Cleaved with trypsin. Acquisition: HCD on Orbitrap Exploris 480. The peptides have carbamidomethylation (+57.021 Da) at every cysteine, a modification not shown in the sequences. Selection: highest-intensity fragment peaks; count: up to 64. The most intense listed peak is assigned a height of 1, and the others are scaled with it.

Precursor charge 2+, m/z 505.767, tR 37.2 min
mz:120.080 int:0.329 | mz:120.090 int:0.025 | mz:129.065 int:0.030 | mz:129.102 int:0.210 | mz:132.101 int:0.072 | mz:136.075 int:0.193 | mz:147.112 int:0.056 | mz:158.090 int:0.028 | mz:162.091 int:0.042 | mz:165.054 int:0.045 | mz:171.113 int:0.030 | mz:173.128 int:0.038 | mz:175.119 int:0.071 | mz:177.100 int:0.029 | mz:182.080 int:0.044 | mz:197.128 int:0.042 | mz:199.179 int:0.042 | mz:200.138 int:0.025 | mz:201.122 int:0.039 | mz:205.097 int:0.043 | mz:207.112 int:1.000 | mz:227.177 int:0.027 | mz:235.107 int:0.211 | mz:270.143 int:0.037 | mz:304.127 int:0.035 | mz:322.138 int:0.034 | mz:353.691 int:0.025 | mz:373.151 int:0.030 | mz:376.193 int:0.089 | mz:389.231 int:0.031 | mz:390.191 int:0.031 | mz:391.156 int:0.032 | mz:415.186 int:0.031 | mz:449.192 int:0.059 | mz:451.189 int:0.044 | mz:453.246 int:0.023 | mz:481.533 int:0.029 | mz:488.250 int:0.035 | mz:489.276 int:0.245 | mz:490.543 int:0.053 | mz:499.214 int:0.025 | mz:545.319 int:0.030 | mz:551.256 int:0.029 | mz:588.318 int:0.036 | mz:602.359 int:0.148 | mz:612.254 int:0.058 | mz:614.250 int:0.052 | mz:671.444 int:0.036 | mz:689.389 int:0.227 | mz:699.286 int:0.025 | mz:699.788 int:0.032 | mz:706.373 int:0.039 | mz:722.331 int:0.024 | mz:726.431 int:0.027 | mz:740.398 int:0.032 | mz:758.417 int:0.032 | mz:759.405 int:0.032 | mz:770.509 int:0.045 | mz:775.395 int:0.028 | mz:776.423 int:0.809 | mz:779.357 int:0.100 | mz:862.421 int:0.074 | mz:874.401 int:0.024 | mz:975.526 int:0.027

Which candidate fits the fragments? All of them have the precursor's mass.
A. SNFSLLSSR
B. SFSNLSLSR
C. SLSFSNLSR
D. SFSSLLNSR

Candidate D, SFSSLLNSR. Matches among the b and y ions: 1 for A, 5 for B, 3 for C and 8 for D.

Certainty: 99%
Peak assignments: a2 (207.112); y7 (776.423); immonium F (120.080); y4 (489.276); y6 (689.389); b2 (235.107); y5 (602.359); y3 (376.193); y1 (175.119); internal-LL-CO (199.179); internal-SL (201.122); internal-SL-CO (173.128); b3-H2O (304.127); b3 (322.138); b4-H2O (391.156); y7-H2O (758.417); y1-NH3 (158.090); internal-LL (227.177); y8-H2O++ (453.246)